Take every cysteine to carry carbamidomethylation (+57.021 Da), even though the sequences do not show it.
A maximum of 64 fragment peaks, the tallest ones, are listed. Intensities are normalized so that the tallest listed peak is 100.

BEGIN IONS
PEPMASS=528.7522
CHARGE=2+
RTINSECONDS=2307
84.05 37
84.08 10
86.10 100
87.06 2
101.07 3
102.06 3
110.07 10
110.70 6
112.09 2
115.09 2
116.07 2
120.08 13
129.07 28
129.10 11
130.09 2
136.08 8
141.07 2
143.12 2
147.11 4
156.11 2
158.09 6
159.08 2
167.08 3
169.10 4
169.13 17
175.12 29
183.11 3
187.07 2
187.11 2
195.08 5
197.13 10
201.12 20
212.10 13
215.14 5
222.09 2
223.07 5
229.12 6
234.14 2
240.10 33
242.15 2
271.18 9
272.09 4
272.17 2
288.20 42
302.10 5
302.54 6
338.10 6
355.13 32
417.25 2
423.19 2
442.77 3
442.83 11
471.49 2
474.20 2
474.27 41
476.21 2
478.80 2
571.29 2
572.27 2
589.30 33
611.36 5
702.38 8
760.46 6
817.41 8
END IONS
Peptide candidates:
1) [Gln->pyro-Glu]-QQDLDGELR: 0.99
Modifications: cyclisation to pyroglutamate on the N-terminus; Elemental formula: C43H69N13O18; Theoretical neutral mass: 1055.4884 Da; Mass error: +1.4 ppm; Cleavages seen: 7 of 8; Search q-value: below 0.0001; Protein match: Cell division cycle 5-like protein (CDC5L, Q99459); Protein positions: 244-252; Organism: Homo sapiens; Measured neutral mass: 1055.490 Da; Order not shown by the fragments: Q1-Q2
Peak labels: [(84.05, "a1"), (86.10, "imm L/I"), (101.07, "imm Q"), (102.06, "imm E"), (112.09, "imm R-NH3"), (158.09, "y1-NH3"), (159.08, "int GE-CO"), (175.12, "y1"), (187.07, "int GE"), (201.12, "int DL-CO"), (212.10, "a2"), (222.09, "b2-H2O"), (223.07, "b2-NH3"), (229.12, "int DL"), (240.10, "b2"), (271.18, "y2-NH3"), (288.20, "y2"), (302.10, "int DGE"), (338.10, "b3-NH3"), (355.13, "b3"), (417.25, "y3"), (474.27, "y4"), (571.29, "y5-H2O"), (572.27, "y5-NH3"), (589.30, "y5"), (702.38, "y6"), (817.41, "y7")]

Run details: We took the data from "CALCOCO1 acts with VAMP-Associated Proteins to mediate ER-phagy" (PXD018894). Material from Homo sapiens was analysed. Experimental condition: strain: Flp-In T-REx HEK293; material: cell lysate; genotype: stable expression of EGFP-CALCOCO1; treatment: bait: EGFP-CALCOCO1; extract: GFP immunoprecipitate. Protease for the digest: trypsin. Spectra were acquired by HCD fragmentation; the instrument was Q Exactive.